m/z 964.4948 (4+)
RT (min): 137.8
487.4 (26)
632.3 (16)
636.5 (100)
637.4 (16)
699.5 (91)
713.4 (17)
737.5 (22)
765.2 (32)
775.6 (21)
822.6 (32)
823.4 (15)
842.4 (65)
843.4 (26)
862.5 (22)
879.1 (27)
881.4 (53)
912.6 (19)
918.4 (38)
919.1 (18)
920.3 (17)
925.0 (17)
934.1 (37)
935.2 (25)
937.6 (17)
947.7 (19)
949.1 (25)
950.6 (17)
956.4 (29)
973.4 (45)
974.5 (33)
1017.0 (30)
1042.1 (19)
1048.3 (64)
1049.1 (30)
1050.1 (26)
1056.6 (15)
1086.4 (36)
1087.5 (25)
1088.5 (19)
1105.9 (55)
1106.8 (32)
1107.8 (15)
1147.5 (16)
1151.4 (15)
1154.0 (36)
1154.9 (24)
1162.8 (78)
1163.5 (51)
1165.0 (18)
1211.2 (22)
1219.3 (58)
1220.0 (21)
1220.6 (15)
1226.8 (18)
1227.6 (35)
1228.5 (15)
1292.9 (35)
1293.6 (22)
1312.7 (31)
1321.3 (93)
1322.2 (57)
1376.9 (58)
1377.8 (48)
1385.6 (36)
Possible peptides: {"[TMT6plex]-AVSPEEMLQGFLNN[Deamidated]NSHLDK[TMT6plex]DC[Nethylmaleimide]GELILQR": "weak", "[TMT6plex]-AVSPEEMLQGFLNNN[Deamidated]SHLDK[TMT6plex]DC[Nethylmaleimide]GELILQR": "very weak"}
From protein: Serine hydrolase-like protein (Serhl, Q9EPB5) | Protein positions: 164-192 | Taxon: Mus musculus
Interpreted peaks (top candidate): [(1056.6, "y8"), (822.6, "y11++"), (879.1, "y12++"), (947.7, "y13++"), (1105.9, "y16++"), (737.5, "y16+++"), (1162.8, "y17++"), (775.6, "y17+++"), (1219.3, "y18++"), (1292.9, "y19++"), (1321.3, "y20++"), (1385.6, "y21++"), (713.4, "b5"), (842.4, "b6"), (973.4, "b7"), (1086.4, "b8"), (1147.5, "b26+++"), (1227.6, "b28+++"), (487.4, "b3 or b7++"), (881.4, "b14++ or y20+++"), (1048.3, "y15++ or y24+++"), (843.4, "b6 13C"), (974.5, "b7 13C"), (1087.5, "b8 13C")]

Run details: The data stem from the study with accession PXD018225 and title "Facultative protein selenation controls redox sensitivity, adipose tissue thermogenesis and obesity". Species of origin: Mus musculus. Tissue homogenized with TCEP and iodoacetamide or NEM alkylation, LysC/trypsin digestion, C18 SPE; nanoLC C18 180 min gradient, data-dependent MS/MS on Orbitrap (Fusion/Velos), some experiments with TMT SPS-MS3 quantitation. Enzyme used for proteolysis: trypsin. Measured on LTQ Orbitrap Velos (CID). Low-resolution MS/MS; allow 0.5 m/z on fragment masses.